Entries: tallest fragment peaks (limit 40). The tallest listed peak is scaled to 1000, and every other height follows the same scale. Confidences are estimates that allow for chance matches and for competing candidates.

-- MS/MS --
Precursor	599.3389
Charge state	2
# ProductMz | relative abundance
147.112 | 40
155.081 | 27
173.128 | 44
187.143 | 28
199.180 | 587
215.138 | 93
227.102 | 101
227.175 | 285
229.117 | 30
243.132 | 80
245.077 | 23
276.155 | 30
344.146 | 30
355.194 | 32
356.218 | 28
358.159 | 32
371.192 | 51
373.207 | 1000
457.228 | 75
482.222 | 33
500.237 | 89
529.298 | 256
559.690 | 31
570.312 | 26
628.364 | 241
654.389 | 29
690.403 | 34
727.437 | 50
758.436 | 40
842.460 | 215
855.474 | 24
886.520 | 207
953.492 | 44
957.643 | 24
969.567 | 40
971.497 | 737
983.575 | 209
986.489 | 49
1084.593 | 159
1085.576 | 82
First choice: ILEDVVGVPEK, 0.99
Modifications: none; Molecular formula: C54H92N12O18; Theoretical neutral mass: 1196.6653 Da; Intensity explained: 81%; Cleavages seen: 9 of 10; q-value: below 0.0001; Protein: Targeting protein for Xklp2 (TPX2, Q9ULW0); Protein positions: 466-476; Observed mass: 1196.663 Da
Assigned peaks:
- y3, 373.21
- y9, 971.50
- a2, 199.18
- b2, 227.18
- y5, 529.30
- y6, 628.36
- y8, 842.46
- y10, 1084.59
- int. PE, 227.10
- int. LE-28, 215.14
- int. LE, 243.13
- int. LEDV, 457.23
- int. DVVG, 371.19
- y7, 727.44
- y9-18, 953.49
- y1, 147.11
- y3-18, 355.19
- int. LED, 358.16
- y2, 276.16
- int. EDV, 344.15
- b3, 356.22
- b5, 570.31
- int. ED, 245.08

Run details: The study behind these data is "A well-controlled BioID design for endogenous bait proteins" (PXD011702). The sample was sourced from Homo sapiens. Sample details: strain: HCT116; material: cells; treatment: doxorubicin and biotin; dose: doxorubicin 1 µM; biotin 50 µM; time: 24 h; medium: McCoy's 5A with dialyzed FBS; extract: streptavidin enrichment of biotinylated proteins. Cleavage enzyme: trypsin. Spectrometer: Q Exactive. Where isotope peaks gave a fragment's charge, it was converted to its singly charged m/z.